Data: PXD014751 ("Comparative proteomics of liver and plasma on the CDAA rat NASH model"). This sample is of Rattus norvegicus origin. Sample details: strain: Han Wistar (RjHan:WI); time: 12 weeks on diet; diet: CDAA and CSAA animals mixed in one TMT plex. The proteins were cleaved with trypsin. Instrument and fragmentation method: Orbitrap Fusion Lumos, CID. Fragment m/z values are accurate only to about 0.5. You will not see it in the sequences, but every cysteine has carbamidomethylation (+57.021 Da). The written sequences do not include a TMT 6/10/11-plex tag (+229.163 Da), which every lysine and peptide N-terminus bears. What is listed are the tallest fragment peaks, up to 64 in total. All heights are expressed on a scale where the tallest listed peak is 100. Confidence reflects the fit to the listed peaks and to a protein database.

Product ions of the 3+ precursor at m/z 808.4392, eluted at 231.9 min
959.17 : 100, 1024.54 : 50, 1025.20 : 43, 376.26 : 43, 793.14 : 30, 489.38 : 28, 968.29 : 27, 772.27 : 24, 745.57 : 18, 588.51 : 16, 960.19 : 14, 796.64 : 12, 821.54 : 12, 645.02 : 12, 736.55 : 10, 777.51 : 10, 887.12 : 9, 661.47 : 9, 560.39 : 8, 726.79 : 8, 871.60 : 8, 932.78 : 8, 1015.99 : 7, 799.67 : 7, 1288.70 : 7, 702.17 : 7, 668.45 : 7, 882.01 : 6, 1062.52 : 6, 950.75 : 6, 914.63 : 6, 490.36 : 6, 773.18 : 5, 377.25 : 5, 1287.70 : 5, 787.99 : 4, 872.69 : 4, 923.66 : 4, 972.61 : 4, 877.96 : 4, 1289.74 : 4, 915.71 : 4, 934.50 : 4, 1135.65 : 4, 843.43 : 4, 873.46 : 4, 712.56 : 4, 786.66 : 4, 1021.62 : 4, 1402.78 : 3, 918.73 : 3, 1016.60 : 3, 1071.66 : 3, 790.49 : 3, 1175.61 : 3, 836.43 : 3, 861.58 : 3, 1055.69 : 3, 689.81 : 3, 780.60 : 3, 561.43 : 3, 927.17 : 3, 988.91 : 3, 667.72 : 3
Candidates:
#1 AGGTGEMTQLLNSLCTAIK: 99%
Modified residues: only the fixed ones
Chemical formula: C97[13C]8H181N25[15N]2O33S2
Monoisotopic mass: 2422.2966 Da
Precursor mass error: -0.3 ppm
Explained intensity: 61%
From protein: Fructose-1,6-bisphosphatase 1 (Fbp1, P19112)
Precursor neutral mass: 2422.296 Da
Residues the ladder does not order: A1-E6, M7-Q9, S13-L14
Matched peaks: 959.17 -> b17-H2O(2+); 1024.54 -> b18(2+); 376.26 -> y1; 793.14 -> b14-H2O(2+); 489.38 -> y2; 968.29 -> b17(2+); 745.57 -> y11(2+) or b13(2+); 588.51 -> b10(2+); 821.54 -> y5; 645.02 -> b11(2+); 736.55 -> b13-H2O(2+) or y11-H2O(2+); 661.47 -> y4; 560.39 -> y3; 1288.70 -> b11; 882.01 -> b15(2+); 1062.52 -> b9; 490.36 -> y2 13C; 377.25 -> y1 13C; 1289.74 -> b11 13C; 1135.65 -> y8; 1021.62 -> y7; 1402.78 -> b12; 1175.61 -> b10; 861.58 -> y13(2+); 561.43 -> y3 13C